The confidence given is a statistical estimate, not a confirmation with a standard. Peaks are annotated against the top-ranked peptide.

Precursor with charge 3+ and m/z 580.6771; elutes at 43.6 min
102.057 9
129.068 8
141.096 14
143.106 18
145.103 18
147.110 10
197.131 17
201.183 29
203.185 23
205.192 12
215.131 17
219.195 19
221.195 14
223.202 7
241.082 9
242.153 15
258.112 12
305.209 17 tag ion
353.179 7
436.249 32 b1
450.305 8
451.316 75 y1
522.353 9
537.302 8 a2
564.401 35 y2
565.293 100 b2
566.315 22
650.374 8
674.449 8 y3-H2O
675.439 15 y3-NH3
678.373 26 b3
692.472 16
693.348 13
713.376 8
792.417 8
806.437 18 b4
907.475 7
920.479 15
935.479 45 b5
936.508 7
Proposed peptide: [iTRAQ8plex]-MELQEIQLK[iTRAQ8plex]
Confidence: medium
Competing matches: [iTRAQ8plex]-MEIQEIQLK[iTRAQ8plex], very low
I/L variants: identical fragment masses.

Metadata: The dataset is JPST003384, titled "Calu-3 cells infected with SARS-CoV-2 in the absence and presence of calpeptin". Organism(s): Homo sapiens. Experimental condition: strain: Calu-3; material: cells. The peptides result from digestion with trypsin. Instrument = TripleTOF 5600.